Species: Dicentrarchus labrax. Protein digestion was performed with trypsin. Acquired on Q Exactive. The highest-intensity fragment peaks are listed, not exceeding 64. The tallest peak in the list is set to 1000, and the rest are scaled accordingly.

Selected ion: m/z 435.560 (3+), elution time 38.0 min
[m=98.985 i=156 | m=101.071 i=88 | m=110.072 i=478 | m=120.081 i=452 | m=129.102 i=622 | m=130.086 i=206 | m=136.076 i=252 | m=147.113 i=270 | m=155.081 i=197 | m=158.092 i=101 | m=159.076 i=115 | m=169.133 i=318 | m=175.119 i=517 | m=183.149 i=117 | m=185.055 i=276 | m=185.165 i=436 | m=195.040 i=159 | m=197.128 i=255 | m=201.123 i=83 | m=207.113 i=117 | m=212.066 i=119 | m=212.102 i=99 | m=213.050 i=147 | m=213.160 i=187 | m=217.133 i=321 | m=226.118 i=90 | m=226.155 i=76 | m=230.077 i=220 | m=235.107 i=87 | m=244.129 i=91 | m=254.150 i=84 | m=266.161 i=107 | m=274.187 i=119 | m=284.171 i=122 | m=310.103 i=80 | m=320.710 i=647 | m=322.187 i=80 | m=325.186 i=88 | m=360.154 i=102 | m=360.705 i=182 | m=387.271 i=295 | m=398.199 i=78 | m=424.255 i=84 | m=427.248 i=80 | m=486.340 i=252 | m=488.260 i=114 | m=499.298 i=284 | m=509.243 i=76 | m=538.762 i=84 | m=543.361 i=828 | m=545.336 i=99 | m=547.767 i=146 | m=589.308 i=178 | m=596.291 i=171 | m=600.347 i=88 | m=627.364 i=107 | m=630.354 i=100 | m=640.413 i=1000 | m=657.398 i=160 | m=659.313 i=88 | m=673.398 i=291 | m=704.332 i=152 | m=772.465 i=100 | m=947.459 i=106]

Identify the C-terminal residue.
K = lysine.

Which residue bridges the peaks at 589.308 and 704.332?
A gap of 115.024 fits aspartate (D), residue mass 115.027.

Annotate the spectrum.
y(1)+ at 147.113; y(2)+ at 284.171; y(4)+ at 488.260; y(5)+ at 589.308; y(6)+ at 704.332; y(8)+ at 947.459; y(9)++ at 547.767; y(10)++ at 596.291; y(1)-H2O+ at 129.102; y(1)-NH3+ at 130.086; y(2)-H2O+ at 266.161; y(9)-H2O++ at 538.762; a(2)+ at 183.149; imm H at 110.072; imm F at 120.081

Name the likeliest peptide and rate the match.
{"LPFDKDTGFHK": "confident"}
Looks chimeric with: DNPGVLVR, charge 2, m/z 435.25; its peaks: y(1)+ at 175.119; b(2)+ at 230.077; y(2)+ at 274.187; y(3)+ at 387.271; y(4)+ at 486.340; y(5)+ at 543.361; y(6)+ at 640.413